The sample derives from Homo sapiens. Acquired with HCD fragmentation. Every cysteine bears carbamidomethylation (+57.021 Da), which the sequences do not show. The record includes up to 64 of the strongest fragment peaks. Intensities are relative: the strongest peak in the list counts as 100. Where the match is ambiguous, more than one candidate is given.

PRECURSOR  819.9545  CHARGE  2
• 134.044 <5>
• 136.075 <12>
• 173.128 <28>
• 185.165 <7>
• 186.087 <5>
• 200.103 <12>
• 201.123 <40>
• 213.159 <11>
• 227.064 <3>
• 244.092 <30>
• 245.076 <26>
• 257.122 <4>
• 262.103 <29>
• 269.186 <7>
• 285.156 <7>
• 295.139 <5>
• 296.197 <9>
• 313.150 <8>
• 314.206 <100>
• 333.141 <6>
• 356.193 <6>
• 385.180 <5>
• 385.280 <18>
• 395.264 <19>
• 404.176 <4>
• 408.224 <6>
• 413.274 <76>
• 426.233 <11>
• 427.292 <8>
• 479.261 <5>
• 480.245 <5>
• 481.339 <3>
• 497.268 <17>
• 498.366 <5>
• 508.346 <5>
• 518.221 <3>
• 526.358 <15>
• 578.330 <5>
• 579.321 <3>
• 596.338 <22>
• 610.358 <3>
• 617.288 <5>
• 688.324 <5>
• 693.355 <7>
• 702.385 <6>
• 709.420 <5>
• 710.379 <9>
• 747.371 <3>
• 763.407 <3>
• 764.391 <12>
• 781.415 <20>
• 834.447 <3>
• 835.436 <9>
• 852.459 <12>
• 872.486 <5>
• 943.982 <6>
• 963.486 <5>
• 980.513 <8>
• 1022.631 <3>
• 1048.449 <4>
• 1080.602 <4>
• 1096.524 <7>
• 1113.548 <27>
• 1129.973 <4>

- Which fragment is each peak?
  y1 134.044
y2 262.103
y3 333.141
y4 404.176
y5 518.221
y6 617.288
y7 688.324
y11 1113.548
b2 201.123
b3 314.206
b4 413.274
b5 526.358
y2-H2O 244.092
y2-NH3 245.076
y11-NH3 1096.524
b3-H2O 296.197
b4-H2O 395.264
b5-H2O 508.346
a2 173.128
a4 385.280
a5 498.366
int(LV-CO) 185.165
int(NA) 186.087
int(AQ) 200.103
int(LV) 213.159
int(NAA) 257.122
int(AVN) 285.156
int(PNT-H2O) 295.139
int(PNT) 313.150
int(AVNA) 356.193
int(NAAQ) 385.180
int(IPNT) 426.233
int(PNTLA) 497.268
int(PNTLAV) 596.338

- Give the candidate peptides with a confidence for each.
  SLLVIPNTLAVNAAQD, very strong

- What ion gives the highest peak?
  You are looking at b3 at m/z 314.206, which corresponds to the first 3 residues (SLL), charge 1+.